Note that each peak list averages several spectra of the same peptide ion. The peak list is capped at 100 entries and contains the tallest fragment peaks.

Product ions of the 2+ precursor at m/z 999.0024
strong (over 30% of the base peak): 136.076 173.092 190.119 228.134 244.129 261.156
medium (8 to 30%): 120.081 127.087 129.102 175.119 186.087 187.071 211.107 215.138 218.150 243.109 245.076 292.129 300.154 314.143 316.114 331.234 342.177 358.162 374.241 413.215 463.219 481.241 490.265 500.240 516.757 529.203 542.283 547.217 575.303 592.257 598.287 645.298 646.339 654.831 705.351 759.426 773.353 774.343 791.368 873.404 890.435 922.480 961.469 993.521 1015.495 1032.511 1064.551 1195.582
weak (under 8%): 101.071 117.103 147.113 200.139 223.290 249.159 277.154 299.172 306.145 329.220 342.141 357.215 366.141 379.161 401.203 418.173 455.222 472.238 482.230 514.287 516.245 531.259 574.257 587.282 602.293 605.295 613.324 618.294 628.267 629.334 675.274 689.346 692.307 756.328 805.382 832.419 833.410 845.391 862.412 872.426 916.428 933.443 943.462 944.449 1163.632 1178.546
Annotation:
ion	m/z
y1+	190.119
y2+	261.156
y3+	374.241
y6+	689.346
b2+	228.134
b3+	342.177
b4+	413.215
b5+	500.240
b7+	791.368
b8+	890.435
b9+	961.469
b10+	1032.511
b11+	1195.582
y1-NH3+	173.092
y2-NH3+	244.129
y3-NH3+	357.215
b2-NH3+	211.107
b5-H2O+	482.230
b6-H2O+	645.298
b7-H2O+	773.353
b7-NH3+	774.343
b8-H2O+	872.426
b8-NH3+	873.404
b9-H2O+	943.462
b9-NH3+	944.449
b10-NH3+	1015.495
b11-NH3+	1178.546
a2+	200.139
int NA	186.087
int AD	187.071
int QN	243.109
int DE	245.076
int YL-CO	249.159
int YL	277.154
int YQ	292.129
int QVA	299.172
int LAD	300.154
int AAY	306.145
int QNA	314.143
int ADE	316.114
int DEI	358.162
int SYQ	379.161
int YLAD	463.219
imm Q	101.071
imm Y	136.076
Suggested sequence: VQNASYQVAAYLADEIAK[Carbamyl], 0.99
Modified residues: carbamylation on K18
Calculated monoisotopic mass: 1995.9902 Da
Bonds covered: 13 of 17
Residues whose order the peaks leave open: V1-Q2, Y6-Q7, A13-E15

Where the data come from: The specimen is from Escherichia coli. Fragmentation | HCD.